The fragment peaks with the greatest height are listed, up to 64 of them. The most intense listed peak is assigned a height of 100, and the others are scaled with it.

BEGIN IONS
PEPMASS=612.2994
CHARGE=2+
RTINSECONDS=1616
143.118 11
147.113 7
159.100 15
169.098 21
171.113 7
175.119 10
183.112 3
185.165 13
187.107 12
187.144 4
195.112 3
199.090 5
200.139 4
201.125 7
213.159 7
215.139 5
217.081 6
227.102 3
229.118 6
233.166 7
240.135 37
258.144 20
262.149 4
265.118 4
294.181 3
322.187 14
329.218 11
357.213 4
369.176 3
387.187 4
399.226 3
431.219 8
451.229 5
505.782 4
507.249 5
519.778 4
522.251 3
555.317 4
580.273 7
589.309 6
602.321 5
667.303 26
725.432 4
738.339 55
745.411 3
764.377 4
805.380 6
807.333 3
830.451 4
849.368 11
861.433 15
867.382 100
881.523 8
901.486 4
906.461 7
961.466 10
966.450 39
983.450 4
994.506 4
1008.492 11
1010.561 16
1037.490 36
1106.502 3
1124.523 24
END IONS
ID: VSAVEASEEFR (0.99)
Monoisotopic mass: 1222.5830 Da
Backbone bonds with an ion: 10 of 10
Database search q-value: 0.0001
Order not fixed by the main ion series: none
Peaks accounted for:
m/z 143.118: internal-AV-CO
m/z 169.098: b(2)-H2O
m/z 171.113: internal-AV
m/z 175.119: y(1)
m/z 187.107: b(2)
m/z 217.081: internal-SE
m/z 229.118: internal-VE
m/z 240.135: b(3)-H2O
m/z 258.144: b(3)
m/z 322.187: y(2)
m/z 329.218: a(4)
m/z 357.213: b(4)
m/z 387.187: internal-SAVE
m/z 451.229: y(3)
m/z 580.273: y(4)
m/z 667.303: y(5)
m/z 738.339: y(6)
m/z 849.368: y(7)-H2O
m/z 867.382: y(7)
m/z 966.450: y(8)
m/z 1037.490: y(9)
m/z 1106.502: y(10)-H2O
m/z 1124.523: y(10)
Likely co-fragmented peptide: IVEGVLSHQLK (2+, m/z 611.86): y(1) 147.113, b(2) 213.159, b(4) 399.226, y(6) 725.432, y(8) 881.523, y(9) 1010.561

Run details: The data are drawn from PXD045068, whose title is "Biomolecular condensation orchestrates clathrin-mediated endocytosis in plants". The biological source of the sample is Arabidopsis thaliana. Experimental condition: strain: PSB-D; material: cell suspension culture. The protease here was trypsin. Acquisition was done on Q Exactive.